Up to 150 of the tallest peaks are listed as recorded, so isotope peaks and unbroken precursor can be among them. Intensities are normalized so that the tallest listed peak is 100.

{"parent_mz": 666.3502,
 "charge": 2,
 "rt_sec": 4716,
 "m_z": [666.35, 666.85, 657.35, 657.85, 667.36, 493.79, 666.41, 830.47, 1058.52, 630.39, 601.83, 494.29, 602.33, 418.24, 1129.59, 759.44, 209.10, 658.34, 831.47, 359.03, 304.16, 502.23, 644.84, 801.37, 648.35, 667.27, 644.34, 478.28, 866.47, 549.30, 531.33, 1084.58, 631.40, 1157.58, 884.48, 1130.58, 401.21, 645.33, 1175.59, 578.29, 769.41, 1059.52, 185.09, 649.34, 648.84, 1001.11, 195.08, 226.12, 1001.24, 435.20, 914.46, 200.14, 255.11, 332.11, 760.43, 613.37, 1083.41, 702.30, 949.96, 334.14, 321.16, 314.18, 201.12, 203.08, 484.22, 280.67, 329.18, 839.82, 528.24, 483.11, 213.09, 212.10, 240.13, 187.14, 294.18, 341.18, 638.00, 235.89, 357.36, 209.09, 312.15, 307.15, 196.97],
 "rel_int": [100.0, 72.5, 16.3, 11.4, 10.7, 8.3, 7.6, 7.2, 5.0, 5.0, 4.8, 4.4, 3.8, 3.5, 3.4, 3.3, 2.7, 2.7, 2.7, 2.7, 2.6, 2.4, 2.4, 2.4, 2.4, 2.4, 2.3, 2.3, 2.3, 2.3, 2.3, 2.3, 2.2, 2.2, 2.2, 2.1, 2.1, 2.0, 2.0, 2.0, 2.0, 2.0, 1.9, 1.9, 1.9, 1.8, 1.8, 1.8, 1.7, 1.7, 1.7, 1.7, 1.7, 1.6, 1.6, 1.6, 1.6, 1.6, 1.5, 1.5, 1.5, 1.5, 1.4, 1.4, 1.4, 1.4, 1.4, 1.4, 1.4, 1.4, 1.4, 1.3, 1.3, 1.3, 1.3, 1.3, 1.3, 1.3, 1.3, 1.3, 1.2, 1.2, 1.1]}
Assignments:
* 418.24 = y4
* 531.33 = y5 +L
* 630.39 = y6 +V
* 759.44 = y7 +E
* 830.47 = y8 +A
* 493.79 = y9^2 +R
* 601.83 = y11^2 +TD
* 502.23 = b4
* 702.30 = b6 +AE
* 801.37 = b7 +V
* 914.46 = b8 +L
* 1058.52 = b10 +SG
* 1157.58 = b11 +V
* 314.18 = y3-NH3
* 401.21 = y4-NH3
* 613.37 = y6-NH3
* 1084.58 = y10-NH3
* 213.09 = b2-H2O
* 484.22 = b4-H2O
* 1129.59 = a11
* 657.35 = precursor-H2O^2
* 666.35 = precursor^2
* 201.12 = internal-LS
* 494.29 = y9^2+i
* 602.33 = y11^2+i
* 631.40 = y6+i
* 657.85 = precursor-H2O^2+i
* 666.85 = precursor^2+i
* 667.36 = precursor^2+2i
* 760.43 = y7+i
* 831.47 = y8+i
* 1059.52 = b10+i
* 1130.58 = a11+i
Rank 1: ETDRAEVLSGVR, probability 0.99
PTMs: none | Molecular formula: C54H94N18O21 | Precursor mass error: +1.3 ppm | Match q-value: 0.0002 | From protein: Chorismate synthase (aroC, Q8KCI9) | Measured neutral mass: 1330.686 Da | Cleavage: one end was not made by the enzyme | Order not shown by the fragments: T2-D3, S9-G10

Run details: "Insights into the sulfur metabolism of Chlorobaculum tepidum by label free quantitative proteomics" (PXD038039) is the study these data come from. Taxon: Chlorobaculum tepidum TLS. Lysis in S-TRAP buffer, TCEP/IAA, S-TRAP digestion, C18 desalting; nanoLC (C18, 45 min gradient for globules, 180 min for cells) on Orbitrap Fusion Lumos, DDA, HCD. The sample: material: whole cell lysate; time: 20 hours post incubation. The sample was digested using trypsin. Fragmentation = HCD.